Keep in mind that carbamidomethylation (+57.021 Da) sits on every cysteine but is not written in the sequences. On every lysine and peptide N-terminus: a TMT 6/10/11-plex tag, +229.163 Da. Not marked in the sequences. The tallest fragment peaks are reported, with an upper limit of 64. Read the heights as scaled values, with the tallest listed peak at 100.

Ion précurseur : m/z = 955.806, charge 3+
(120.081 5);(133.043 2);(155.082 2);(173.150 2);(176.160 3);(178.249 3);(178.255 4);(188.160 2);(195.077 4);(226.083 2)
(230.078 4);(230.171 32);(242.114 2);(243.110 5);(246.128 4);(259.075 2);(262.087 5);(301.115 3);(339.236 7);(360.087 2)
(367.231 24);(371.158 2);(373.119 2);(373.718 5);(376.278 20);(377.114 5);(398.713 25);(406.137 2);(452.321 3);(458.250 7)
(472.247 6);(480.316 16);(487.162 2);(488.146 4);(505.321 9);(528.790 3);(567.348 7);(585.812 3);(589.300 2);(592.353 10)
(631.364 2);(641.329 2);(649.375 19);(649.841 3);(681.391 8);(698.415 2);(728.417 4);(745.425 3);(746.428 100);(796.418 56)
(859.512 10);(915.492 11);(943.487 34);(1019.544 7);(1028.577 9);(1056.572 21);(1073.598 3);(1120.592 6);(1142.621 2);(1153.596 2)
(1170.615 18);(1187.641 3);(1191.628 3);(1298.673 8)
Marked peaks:
376.278  y_1 +K
505.321  y_2 +E
592.353  y_3 +S
649.375  y_4 +G
746.428  y_5 +P
373.718  y_5++
859.512  y_6 +L
1019.544  y_7 +C
1120.592  y_8 +T
1191.628  y_9 +A
367.231  b_1 +H
480.316  b_2 +L
567.348  b_3 +S
681.391  b_4 +N
796.418  b_5 +D
398.713  b_5++
943.487  b_6 +F
472.247  b_6++
1056.572  b_7 +L
528.790  b_7++
1170.615  b_8 +N
585.812  b_8++
1298.673  b_9 +Q
649.841  b_9++
631.364  y_4-H2O
728.417  y_5-H2O
1153.596  b_8-NH3
641.329  b_9-NH3++
339.236  a_1
452.321  a_2
915.492  a_6
1028.577  a_7
1142.621  a_8
155.082  int(PG)
230.078  int(ND)
242.114  int(PGS)
243.110  int(NQ)
262.087  int(M(+15.99)N)
301.115  int(NDA)
371.158  int(PGSE)
377.114  int(M(+15.99)ND)
120.081  imm. F
133.043  imm. C(cam)
230.171  intact tag
Putative IDs:
#1 HLSNDFLNQM(+15.99)NDATCLPGSEK (99%)
Calculated mass: 2864.3839 Da
Matched intensity: 90%
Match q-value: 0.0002
Species: Desulfitobacterium hafniense
Precursor neutral mass: 2864.396 Da
Residues whose order the peaks leave open: M10-D12

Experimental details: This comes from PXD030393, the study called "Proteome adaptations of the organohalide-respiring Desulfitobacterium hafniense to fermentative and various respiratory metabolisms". The sample originates from Desulfitobacterium hafniense DCB-2. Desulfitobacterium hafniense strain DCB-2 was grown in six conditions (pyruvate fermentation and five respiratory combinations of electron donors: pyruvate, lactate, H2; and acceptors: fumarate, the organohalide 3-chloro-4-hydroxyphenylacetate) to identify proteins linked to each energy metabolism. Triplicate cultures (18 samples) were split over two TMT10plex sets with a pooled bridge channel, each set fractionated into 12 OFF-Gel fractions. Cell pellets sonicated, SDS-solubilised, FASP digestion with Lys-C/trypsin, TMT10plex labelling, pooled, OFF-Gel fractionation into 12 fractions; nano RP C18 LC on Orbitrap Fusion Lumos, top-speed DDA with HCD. Sample conditions: strain: DCB-2; material: cells; extract: OFF-Gel peptide fraction; fraction: 02. Protease used: trypsin. Mass spectrometer Orbitrap Fusion Lumos, fragmentation HCD.